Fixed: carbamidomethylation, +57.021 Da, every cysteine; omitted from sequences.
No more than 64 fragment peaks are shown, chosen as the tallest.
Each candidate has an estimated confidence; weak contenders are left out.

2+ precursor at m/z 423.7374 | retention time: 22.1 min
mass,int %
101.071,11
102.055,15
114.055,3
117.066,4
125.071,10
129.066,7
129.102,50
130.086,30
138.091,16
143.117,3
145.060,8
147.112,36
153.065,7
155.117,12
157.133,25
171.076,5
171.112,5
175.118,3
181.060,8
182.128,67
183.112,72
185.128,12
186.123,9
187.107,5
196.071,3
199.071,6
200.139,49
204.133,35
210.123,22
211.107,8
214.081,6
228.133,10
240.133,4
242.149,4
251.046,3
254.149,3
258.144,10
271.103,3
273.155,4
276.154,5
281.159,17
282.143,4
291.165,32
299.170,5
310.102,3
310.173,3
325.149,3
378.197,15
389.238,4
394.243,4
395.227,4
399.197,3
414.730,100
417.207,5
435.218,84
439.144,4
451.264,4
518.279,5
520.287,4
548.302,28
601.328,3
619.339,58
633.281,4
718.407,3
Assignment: QVALGSSGK [99%]
Calculated monoisotopic mass: 845.4607 Da | Error: -0.5 ppm | Share of listed intensity explained: 71% | Bond coverage: 8 of 8 | Species: Brugia malayi | Order not fixed by the main ion series: none
Annotated peaks: [(147.11, "y1 +K"), (204.13, "y2 +G"), (291.17, "y3 +S"), (378.20, "y4 +S"), (435.22, "y5 +G"), (548.30, "y6 +L"), (619.34, "y7 +A"), (310.17, "y7 2+"), (718.41, "y8 +V"), (228.13, "b2 +QV"), (299.17, "b3 +A"), (129.10, "y1-H2O"), (130.09, "y1-NH3"), (186.12, "y2-H2O"), (187.11, "y2-NH3"), (273.16, "y3-H2O"), (417.21, "y5-H2O"), (601.33, "y7-H2O"), (210.12, "b2-H2O"), (211.11, "b2-NH3"), (281.16, "b3-H2O"), (282.14, "b3-NH3"), (394.24, "b4-H2O"), (395.23, "b4-NH3"), (451.26, "b5-H2O"), (101.07, "a1"), (200.14, "a2"), (414.73, "precursor-H2O 2+"), (117.07, "internal GS-CO"), (143.12, "internal VA-CO"), (145.06, "internal GS"), (157.13, "internal AL-CO"), (171.11, "internal VA"), (185.13, "internal AL"), (240.13, "internal LGS-H2O"), (242.15, "internal ALG"), (258.14, "internal LGS")]

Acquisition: The biological source of the sample is Brugia malayi. Sample details: material: whole worms; time: adult male; treatment: PNGase F deglycosylation in 18O water; extract: total tryptic peptides (no enrichment). Digestion of the proteins employed trypsin. For these measurements the instrument was Q Exactive.